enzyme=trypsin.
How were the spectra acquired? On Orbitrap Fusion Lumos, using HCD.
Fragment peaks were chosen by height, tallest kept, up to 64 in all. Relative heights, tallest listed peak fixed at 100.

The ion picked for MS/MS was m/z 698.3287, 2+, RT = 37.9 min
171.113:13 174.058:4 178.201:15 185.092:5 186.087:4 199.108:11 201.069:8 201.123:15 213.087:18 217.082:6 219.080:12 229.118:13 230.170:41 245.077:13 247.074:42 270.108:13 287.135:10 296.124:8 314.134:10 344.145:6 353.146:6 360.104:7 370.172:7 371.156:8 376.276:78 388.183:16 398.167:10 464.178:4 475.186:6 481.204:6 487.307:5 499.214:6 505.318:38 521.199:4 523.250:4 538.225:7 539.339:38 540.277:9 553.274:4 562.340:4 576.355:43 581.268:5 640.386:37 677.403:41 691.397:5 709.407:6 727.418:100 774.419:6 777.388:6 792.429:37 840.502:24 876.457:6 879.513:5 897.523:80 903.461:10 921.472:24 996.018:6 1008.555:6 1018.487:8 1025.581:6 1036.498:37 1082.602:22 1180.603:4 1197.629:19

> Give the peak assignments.
376.276: y1
505.318: y2
576.355: y3
677.403: y4
792.429: y5
921.472: y6
1036.498: y7
247.074: b2
475.186: b4
487.307: y2-H2O
774.419: y5-H2O
903.461: y6-H2O
1018.487: y7-H2O
219.080: a2
344.145: internal DID
360.104: internal DED
230.170: cleaved tag

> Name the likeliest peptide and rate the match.
MDIDEDTAEK(+229.16)
Match probability: 99%

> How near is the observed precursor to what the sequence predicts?
The calculated m/z is 698.3292, so the error is -0.7 ppm.

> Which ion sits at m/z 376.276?
The ion y1 accounts for m/z 376.276: the last residue (K), charge 1+.

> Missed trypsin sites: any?
Missed cleavages: none.

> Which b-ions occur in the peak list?
b2 and b4.